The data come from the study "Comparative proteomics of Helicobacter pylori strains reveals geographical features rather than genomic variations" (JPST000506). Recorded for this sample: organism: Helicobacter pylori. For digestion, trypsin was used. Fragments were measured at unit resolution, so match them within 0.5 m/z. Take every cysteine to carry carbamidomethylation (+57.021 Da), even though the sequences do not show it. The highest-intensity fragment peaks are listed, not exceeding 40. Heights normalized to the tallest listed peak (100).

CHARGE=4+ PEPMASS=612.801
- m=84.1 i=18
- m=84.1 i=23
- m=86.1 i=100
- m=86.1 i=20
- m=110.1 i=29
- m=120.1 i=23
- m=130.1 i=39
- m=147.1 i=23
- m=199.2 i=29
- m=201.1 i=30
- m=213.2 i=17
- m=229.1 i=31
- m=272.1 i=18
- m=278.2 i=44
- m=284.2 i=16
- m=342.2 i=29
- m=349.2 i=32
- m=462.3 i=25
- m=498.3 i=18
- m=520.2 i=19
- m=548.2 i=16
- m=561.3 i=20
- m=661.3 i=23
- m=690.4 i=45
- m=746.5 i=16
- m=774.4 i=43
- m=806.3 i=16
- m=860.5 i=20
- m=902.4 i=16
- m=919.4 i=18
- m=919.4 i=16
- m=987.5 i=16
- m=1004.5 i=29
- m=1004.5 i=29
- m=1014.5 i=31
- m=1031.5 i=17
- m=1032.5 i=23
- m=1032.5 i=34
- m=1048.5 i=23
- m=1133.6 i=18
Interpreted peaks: no ion series assigned
Proposed peptides: no confident match